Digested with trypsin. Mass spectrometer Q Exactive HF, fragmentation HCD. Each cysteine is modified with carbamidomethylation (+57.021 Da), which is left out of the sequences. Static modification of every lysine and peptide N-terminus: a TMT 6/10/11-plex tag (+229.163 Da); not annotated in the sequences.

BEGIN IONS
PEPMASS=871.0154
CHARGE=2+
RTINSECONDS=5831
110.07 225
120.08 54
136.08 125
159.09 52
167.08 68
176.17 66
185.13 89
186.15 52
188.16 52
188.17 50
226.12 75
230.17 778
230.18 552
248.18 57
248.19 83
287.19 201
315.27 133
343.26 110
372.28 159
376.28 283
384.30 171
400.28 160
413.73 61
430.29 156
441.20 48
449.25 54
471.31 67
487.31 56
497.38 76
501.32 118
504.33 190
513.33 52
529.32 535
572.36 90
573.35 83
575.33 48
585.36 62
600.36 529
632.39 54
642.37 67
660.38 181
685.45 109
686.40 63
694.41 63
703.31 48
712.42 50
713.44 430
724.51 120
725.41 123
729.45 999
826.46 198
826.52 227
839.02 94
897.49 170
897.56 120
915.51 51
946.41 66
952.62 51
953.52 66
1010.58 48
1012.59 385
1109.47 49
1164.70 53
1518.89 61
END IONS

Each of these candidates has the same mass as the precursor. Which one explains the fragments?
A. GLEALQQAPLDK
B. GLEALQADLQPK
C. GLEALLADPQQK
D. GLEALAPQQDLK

Candidate C: GLEALLADPQQK.

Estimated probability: 0.99
Peak labels: {"185.13": "int(AL)", "226.12": "int(PQ)", "230.17": "intact tag", "287.19": "b1+", "372.28": "a2+", "376.28": "y1+", "400.28": "b2+", "449.25": "y6-H2O++", "487.31": "y2-NH3+", "501.32": "a3+", "504.33": "y2+", "529.32": "b3+", "572.36": "a4+", "600.36": "b4+", "632.39": "y3+", "685.45": "a5+", "712.42": "y4-NH3+", "713.44": "b5+", "729.45": "y4+", "826.46": "y5-H2O+", "826.52": "b6+", "897.49": "y6-H2O+", "897.56": "b7+", "915.51": "y6+", "1010.58": "y7-H2O+", "1012.59": "b8+"}